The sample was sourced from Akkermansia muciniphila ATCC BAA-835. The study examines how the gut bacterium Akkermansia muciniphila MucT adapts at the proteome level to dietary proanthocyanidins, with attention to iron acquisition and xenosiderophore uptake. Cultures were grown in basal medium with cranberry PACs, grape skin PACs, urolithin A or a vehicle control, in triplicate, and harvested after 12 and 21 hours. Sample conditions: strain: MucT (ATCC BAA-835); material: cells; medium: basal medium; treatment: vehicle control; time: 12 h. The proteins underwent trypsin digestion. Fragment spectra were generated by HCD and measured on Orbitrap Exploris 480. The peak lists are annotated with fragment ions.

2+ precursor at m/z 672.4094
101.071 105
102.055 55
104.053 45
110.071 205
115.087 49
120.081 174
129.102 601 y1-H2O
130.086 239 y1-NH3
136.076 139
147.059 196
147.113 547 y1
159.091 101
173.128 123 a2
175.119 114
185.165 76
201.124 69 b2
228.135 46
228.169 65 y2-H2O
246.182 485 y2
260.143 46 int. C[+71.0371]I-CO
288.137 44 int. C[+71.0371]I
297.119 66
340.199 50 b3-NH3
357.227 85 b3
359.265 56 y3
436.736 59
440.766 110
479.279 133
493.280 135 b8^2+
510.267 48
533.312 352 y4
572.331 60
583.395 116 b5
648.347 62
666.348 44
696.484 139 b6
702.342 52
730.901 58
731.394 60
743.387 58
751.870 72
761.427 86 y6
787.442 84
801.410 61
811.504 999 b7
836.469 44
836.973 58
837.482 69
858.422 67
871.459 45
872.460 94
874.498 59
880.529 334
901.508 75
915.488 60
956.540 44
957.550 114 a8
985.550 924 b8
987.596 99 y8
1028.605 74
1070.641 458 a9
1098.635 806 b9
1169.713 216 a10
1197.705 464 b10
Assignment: SIRLILDC[+71.0371]IVK
Confidence in the match: 90%
Molecular formula: C60H110N16O16S
Cleavages seen: 8 of 10
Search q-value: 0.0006
Protein match: Small ribosomal subunit protein uS2 (rpsB, B2UPX6)
Location: 209-219
Taxon: Akkermansia muciniphila
Neutral mass: 1342.804 Da
Residues whose order the peaks leave open: S1-I2